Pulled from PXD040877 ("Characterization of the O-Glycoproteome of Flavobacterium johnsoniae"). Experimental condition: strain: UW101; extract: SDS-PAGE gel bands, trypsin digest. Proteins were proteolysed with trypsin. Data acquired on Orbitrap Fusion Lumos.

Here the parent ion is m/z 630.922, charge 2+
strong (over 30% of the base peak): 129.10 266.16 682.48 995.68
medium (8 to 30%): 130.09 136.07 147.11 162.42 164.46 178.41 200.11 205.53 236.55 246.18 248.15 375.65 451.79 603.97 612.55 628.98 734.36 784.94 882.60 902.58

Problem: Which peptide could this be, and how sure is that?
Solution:
1. HKISIPLLIVK (99%)

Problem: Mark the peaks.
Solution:
129.10,y1-18
995.68,y9
682.48,y6
266.16,b2
246.18,y2
882.60,y8
147.11,y1
451.79,b8(2+)
902.58,b8
248.15,b2-18
130.09,y1-17

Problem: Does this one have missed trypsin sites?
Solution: Cleavage did not occur after K2; the total is 1.

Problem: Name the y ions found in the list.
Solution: y1, y2, y6, y8 and y9.

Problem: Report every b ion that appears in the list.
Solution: b2 and b8.

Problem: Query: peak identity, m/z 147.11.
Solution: Peak at m/z 147.11, assigned y1: the last residue (K), charge 1+.